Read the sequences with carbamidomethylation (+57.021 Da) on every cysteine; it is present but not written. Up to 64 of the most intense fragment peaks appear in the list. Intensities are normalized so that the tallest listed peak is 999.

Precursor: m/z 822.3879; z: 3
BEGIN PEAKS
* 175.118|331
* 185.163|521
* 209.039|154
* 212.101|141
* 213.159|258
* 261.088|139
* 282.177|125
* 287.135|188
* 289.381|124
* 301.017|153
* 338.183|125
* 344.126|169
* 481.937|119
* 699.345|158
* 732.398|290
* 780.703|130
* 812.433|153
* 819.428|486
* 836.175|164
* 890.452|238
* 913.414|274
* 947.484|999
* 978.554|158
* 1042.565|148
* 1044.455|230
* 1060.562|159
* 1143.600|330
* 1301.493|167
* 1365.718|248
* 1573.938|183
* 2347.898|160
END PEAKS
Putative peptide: VCHSATVTGMMETLGASAATNSIR
Estimated confidence: fairly confident
Other possibilities: none
Modified residues: only the fixed ones; Error: -3.6 ppm; Bond coverage: 7 of 23; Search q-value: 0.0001; From protein: Formate dehydrogenase, alpha subunit (fdsA, A0A0K2GHV6); Protein positions: 350-373; Species: Nitrospira moscoviensis; Stretches of unproven order: V1-G9, M11-T13, G15-A16, A18-I23
Fragment ions:
175.118  y(1)
261.088  internal ME
287.135  internal ATN
732.398  y(7)
819.428  y(8)
913.414  b(9)
947.484  y(10)
1042.565  y(11)-H2O
1044.455  b(10)
1060.562  y(11)
1143.600  y(12)-H2O

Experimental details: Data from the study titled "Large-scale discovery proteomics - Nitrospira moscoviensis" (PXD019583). Organism: Nitrospira moscoviensis. Conditions of this sample: run type: fraction series; strain: M-1; genome: NZ_CP011801.1; material: cells; medium: NOB mineral salts medium with nitrite; setting: membrane bioreactor, steady state; extract: soluble protein fraction, high pH reversed-phase fractionated; fraction: high pH fraction 7. The protein sample was treated with trypsin for digestion. The instrument was Q Exactive.